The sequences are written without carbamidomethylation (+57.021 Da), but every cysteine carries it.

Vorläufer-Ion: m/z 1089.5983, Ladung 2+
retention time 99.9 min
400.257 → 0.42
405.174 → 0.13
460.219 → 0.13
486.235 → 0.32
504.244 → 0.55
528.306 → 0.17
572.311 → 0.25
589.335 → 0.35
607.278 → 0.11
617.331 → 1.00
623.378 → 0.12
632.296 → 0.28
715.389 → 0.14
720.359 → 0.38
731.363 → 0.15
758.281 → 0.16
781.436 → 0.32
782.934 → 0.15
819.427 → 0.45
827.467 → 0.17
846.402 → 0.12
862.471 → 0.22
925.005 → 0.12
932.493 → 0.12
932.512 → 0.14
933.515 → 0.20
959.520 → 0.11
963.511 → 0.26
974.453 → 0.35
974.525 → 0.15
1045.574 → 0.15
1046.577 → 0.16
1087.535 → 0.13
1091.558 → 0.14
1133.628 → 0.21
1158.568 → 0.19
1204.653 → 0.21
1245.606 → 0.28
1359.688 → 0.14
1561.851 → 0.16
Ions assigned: y(4) = 400.257; y(8) = 862.471; y(9) +T = 963.511; y(11) +GI = 1133.628; y(12) +A = 1204.653; y(15) +PLF = 1561.851; y(15)++ = 781.436; y(19)++ = 959.520; b(5) = 504.244; b(6) +L = 617.331; b(8) +PL = 827.467; b(9) +F = 974.525; b(10) +A = 1045.574; b(5)-H2O = 486.235; a(6) = 589.335; b(10) isotope = 1046.577
Proposed sequence: FLAGDLPLFAGITSDLFPGVK, 90%
Formula: C105H160N22O28; Calculated monoisotopic mass: 2177.1772 Da; Share of listed intensity explained: 51%; Neutral mass: 2177.182 Da

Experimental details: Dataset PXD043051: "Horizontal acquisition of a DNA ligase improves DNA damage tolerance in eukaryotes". The sample originates from Adineta vaga. The sample: material: whole animal soluble protein extract. The proteins underwent trypsin digestion. Measurements were performed with timsTOF Pro as the instrument.